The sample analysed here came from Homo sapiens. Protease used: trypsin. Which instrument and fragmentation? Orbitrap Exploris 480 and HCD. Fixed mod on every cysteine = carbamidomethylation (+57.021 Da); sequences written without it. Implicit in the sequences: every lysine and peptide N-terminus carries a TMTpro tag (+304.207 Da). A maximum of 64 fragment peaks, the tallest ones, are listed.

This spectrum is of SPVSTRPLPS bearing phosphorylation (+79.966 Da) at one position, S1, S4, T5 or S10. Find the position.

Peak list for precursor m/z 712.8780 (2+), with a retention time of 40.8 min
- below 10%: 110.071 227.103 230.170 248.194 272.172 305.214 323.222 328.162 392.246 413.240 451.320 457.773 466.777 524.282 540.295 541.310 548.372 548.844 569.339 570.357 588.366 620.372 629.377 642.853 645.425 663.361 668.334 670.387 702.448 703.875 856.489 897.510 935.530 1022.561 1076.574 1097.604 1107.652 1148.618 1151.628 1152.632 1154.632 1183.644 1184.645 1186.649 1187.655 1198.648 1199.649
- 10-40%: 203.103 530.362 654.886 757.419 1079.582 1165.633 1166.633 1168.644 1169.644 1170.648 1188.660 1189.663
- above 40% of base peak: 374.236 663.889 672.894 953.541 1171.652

The site is S1: S(ph)PVSTRPLPS. When tested against b3 at 668.334, y7 at 757.419 and y9 at 953.541, the placement at S1 holds and the placement at S4 does not. A fit to y6 at 670.387, y7 at 757.419 and y9 at 953.541 is obtained with S1 and not with T5. Compatible with y2 at 203.103, y7 at 757.419 and y9 at 953.541: S1. Not compatible: S10.

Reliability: secure
Fragment assignments:
y2	203.103
intact tag	305.214
y4	413.240
b6-H3PO4^2+	457.773
internal-PVSTR	541.310
y5	569.339
b3-H3PO4	570.357
p-H3PO4^2+	663.889
b3	668.334
y6	670.387
p-H2O^2+	703.875
y7	757.419
y8	856.489
y9-H2O	935.530
y9	953.541